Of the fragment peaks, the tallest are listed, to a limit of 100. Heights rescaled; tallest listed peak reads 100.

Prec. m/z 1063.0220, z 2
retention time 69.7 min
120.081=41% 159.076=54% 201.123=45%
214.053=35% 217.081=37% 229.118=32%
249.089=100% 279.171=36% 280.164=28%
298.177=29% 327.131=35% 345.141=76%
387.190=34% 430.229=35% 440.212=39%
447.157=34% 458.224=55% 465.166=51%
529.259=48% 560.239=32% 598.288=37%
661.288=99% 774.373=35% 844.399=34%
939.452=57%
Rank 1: SAADIASEVLQTPVTM(ox)TDLF 90%
PTMs: oxidation on M16; Chemical formula: C92H149N21O34S; Monoisotopic mass: 2124.0297 Da; Precursor error: -0.1 ppm; Intensity explained: 88%; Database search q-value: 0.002; Protein: UDP-glucuronosyltransferase 1A7 (Ugt1a7, Q6ZQM8); Protein positions: 227-246; Species: Mus musculus; Cleavage: one end was not made by the enzyme; Residues the ladder does not order: S1-A2, A3-D4, S7-V9, L10-T12, P13-D18, L19-F20
Matched peaks: 279.17: y(2), 939.45: y(8), 159.08: b(2), 345.14: b(4), 458.22: b(5), 529.26: b(6), 844.40: b(9), 327.13: b(4)-H2O, 440.21: b(5)-H2O, 598.29: b(7)-H2O, 430.23: a(5), 201.12: int(VT), 217.08: int(SE), 229.12: int(DI), 249.09: int(TM(ox)), 280.16: int(TPV-H2O), 298.18: int(TPV), 387.19: int(DIAS), 465.17: int(TM(ox)TD), 661.29: int(PVTM(ox)TD), 120.08: immonium F

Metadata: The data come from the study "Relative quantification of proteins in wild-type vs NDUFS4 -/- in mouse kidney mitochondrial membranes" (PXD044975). Taxon: Mus musculus. Recorded for this sample: material: kidney mitochondrial membranes; genotype: wild type; health: healthy; time: age 4-5 weeks. The digesting enzyme was trypsin. Fragmentation by HCD; spectra measured on Q Exactive HF.